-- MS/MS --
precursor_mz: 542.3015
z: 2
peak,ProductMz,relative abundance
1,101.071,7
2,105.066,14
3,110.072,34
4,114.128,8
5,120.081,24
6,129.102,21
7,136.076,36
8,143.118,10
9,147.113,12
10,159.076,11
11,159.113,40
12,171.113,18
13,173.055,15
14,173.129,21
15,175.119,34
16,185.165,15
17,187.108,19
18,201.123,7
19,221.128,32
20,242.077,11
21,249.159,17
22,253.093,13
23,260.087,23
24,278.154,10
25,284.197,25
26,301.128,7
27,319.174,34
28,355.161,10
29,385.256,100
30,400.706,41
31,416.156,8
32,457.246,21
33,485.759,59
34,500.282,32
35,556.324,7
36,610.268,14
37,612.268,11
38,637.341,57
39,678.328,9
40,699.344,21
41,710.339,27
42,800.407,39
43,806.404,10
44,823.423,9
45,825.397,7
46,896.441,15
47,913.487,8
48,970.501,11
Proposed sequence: LGLYHDPLR (0.99)
Chemical formula: C50H78N14O13
Theoretical neutral mass: 1082.5873 Da
Intensity explained: 59%
Backbone bonds with an ion: 7 of 8
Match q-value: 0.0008
Protein: Potassium voltage-gated channel subfamily B member 1 (Kcnb1, Q03717)
Neutral mass: 1082.588 Da
Order not fixed by the main ion series: P7-L8
Peak annotations: imm(H) 110.07, imm(Y) 136.08, a2 143.12, b2 171.11, y1 175.12, HD internal 253.09, b3 284.20, YH internal 301.13, y5++ 319.17, y3 385.26, y6++ 400.71, YHD internal 416.16, y7++ 457.25, y8++ 485.76, y4 500.28, y5 637.34, b6 699.34, y6 800.41, y7 913.49, y8 970.50

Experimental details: Organism: Mus musculus. Recorded for this sample: material: brain. Protease used: trypsin. MS instrument: Q Exactive.